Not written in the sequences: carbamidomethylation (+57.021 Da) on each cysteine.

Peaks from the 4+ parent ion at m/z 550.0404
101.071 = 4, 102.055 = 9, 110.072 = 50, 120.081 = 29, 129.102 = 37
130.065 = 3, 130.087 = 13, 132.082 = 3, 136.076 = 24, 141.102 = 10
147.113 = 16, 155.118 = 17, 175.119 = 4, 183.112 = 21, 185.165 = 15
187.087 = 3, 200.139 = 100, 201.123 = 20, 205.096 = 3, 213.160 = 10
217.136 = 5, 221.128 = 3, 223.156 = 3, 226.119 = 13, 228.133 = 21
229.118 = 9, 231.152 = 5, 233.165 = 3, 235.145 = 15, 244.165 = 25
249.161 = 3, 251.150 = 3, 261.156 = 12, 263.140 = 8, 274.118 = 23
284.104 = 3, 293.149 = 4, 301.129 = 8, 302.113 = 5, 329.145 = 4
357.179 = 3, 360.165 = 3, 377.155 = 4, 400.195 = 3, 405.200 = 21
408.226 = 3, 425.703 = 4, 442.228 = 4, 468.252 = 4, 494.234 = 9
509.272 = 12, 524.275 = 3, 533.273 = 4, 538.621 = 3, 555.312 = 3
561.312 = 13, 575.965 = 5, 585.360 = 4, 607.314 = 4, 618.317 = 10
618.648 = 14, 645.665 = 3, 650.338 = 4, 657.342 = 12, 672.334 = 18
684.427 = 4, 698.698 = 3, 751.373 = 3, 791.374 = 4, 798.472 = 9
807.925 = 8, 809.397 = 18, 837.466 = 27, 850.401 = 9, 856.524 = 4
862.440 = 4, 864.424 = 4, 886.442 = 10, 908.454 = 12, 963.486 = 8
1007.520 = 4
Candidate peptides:
1) NLVEQHIQDIVVHYTFNK (confidence 0.99)
Modified residues: none | Theoretical neutral mass: 2196.1328 Da | Error: -0.1 ppm | Intensity explained: 61% | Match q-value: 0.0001 | Source protein: Dolichyl-diphosphooligosaccharide--protein glycosyltransferase subunit 1 (RPN1, P04843) | Taxon: Homo sapiens | Order not fixed by the main ion series: N1-L2, V3-Q5, H6-Q8, D9-I10
Assignments: immonium Q (101.071), immonium E (102.055), immonium H (110.072), immonium F (120.081), y1-H2O (129.102), y1-NH3 (130.087), immonium Y (136.076), y1 (147.113), int LV-CO (185.165), a2 (200.139), int VE-CO (201.123), int LV (213.160), int HI-CO (223.156), b2 (228.133), int VE (229.118), int HI (251.150), y2 (261.156), int HY (301.129), int VEQ (357.179), int VHY (400.195), y6²⁺ (405.200), y3 (408.226), int VEQH (494.234), y4 (509.272), y13³⁺ (538.621), y10²⁺ (618.317), y16³⁺ (657.342), y5 (672.334), y6-H2O (791.374), y6 (809.397), y14-H2O²⁺ (862.440), b15-H2O²⁺ (886.442), y7 (908.454), y8 (1007.520)

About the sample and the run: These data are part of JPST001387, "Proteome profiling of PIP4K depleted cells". The specimen is from Homo sapiens. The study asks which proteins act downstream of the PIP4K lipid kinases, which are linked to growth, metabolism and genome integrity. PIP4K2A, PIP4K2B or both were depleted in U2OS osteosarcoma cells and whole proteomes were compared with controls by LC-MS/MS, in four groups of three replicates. Experimental condition: strain: U2OS; material: cells. Digest: trypsin. Source instrument: Q Exactive.